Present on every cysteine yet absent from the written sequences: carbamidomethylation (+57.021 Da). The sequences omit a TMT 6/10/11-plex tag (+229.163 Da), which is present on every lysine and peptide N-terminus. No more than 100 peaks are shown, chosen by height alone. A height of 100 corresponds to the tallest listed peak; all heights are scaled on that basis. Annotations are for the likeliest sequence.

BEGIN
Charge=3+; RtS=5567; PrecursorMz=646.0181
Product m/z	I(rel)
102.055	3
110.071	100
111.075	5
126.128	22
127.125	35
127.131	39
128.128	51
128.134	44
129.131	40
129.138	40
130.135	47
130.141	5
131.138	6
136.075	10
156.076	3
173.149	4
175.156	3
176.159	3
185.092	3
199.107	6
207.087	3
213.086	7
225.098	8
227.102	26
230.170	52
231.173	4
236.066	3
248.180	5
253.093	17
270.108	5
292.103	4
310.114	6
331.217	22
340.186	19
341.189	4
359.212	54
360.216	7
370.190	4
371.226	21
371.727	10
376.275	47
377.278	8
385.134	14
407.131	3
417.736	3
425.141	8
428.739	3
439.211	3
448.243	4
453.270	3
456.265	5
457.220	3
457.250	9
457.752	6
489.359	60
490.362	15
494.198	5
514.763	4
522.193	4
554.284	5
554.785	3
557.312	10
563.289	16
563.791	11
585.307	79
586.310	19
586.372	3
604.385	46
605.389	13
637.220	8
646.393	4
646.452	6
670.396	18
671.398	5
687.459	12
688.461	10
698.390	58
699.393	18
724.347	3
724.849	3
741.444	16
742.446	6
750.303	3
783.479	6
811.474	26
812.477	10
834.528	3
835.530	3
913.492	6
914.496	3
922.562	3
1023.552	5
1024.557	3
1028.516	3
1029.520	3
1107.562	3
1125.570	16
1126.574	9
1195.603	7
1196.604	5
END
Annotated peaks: y1 at 376.28; y2 at 489.36; y3 at 604.39; y4 at 741.44; y4^2 at 371.23; y5^2 at 428.74; y6 at 913.49; y6^2 at 457.25; y7 at 1028.52; y7^2 at 514.76; y8 at 1125.57; y8^2 at 563.29; b1 at 359.21; b2 at 456.27; b3 at 585.31; b4 at 698.39; b5 at 811.47; b7 at 1023.55; b9 at 1195.60; b11^2 at 724.35; y3-H2O at 586.37; y6-H2O^2 at 448.24; y8-H2O at 1107.56; y8-H2O^2 at 554.28; a1 at 331.22; a3 at 557.31; a4 at 670.40; a5 at 783.48; internal-PD-CO at 185.09; internal-PE-CO at 199.11; internal-PD at 213.09; internal-DH-CO at 225.10; internal-PE at 227.10; internal-DH at 253.09; internal-PDG at 270.11; internal-GDH at 310.11; internal-PEI at 340.19; internal-PDGD at 385.13; internal-DGDH at 425.14; internal-PEIL at 453.27; internal-PDGDH at 522.19; internal-PDGDHD at 637.22; E immonium at 102.06; H immonium at 110.07; tag ion at 230.17; tag reporter at 126.13; tag reporter at 127.13; tag reporter at 127.13; tag reporter at 128.13; tag reporter at 128.13; tag reporter at 129.13; tag reporter at 129.14; tag reporter at 130.14; tag reporter at 130.14; tag reporter at 131.14; H immonium M+1 at 111.08; tag ion M+1 at 231.17; internal-PEI M+1 at 341.19; b1 M+1 at 360.22; y4^2 M+1 at 371.73; y1 M+1 at 377.28; y6^2 M+1 at 457.75; y2 M+1 at 490.36; y8-H2O^2 M+1 at 554.79; y8^2 M+1 at 563.79; b3 M+1 at 586.31; y3 M+1 at 605.39; a4 M+1 at 671.40; b4 M+1 at 699.39; b11^2 M+1 at 724.85; y4 M+1 at 742.45; b5 M+1 at 812.48; y6 M+1 at 914.50; b7 M+1 at 1024.56; y7 M+1 at 1029.52; y8 M+1 at 1126.57; b9 M+1 at 1196.60
Sequences that fit: {"EPEILPDGDHDLK": "99%"}
Modifications: only the fixed ones
Molecular formula: C80[13C]8H140N18[15N]2O28
Monoisotopic mass: 1935.0355 Da
Matched intensity: 93%
Peptide ends: one end was not made by the enzyme
Order taken from the database: none

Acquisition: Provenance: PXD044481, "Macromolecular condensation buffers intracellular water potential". Sample source (organism): Mus musculus. Lysis in urea, Lys-C/trypsin digestion, TMT10plex labelling, pooled, basic pH reverse-phase fractionation into 18 fractions, nanoLC-MS/MS on Q Exactive Plus, data-dependent acquisition. Sample details: material: primary lung fibroblasts; tmt channels: control, hypoosmotic, hyperosmotic, low temperature, high temperature (duplicates) mixed in one run. The proteins were cleaved with trypsin. Fragmentation was carried out by HCD.